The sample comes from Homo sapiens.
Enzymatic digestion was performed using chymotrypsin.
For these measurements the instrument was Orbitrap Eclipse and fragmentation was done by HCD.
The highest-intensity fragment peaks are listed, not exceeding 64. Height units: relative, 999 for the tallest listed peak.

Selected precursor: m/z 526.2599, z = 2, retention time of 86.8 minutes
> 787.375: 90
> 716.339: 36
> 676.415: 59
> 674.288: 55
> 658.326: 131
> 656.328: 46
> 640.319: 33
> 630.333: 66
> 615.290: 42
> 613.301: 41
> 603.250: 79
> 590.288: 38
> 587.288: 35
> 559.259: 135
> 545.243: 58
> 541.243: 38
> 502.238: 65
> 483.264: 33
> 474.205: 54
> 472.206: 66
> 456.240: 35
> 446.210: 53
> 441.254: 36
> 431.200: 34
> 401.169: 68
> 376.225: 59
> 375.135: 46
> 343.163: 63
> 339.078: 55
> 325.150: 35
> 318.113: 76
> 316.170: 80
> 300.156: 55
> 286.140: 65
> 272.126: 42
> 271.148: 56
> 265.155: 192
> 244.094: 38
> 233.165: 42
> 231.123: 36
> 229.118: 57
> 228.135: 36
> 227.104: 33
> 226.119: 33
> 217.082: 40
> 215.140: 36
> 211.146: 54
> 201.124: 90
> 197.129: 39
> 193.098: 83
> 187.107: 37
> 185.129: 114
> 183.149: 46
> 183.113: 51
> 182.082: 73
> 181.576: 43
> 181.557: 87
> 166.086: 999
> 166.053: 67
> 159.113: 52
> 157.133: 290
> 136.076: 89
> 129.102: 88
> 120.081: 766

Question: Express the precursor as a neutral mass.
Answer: Computed: 1050.505 Da. Method: (m/z − 1.00728) × 2.

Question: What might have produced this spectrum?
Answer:
- ALMADGVEVF [99%]

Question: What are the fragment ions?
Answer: y1 +F (166.086), y2 +V (265.155), b2 +AL (185.129), b3 +M (316.170), b5 +AD (502.238), b6 +G (559.259), b7 +V (658.326), b8 +E (787.375), b6-H2O (541.243), b7-H2O (640.319), a2 (157.133), a7 (630.333), int VE-CO (201.124), int VE (229.118), int ADG (244.094), int DGV (272.126), int GVE (286.140), int MAD (318.113), int ADGV (343.163), int MADG (375.135), int DGVE (401.169), int LMAD (431.200), immonium F (120.081)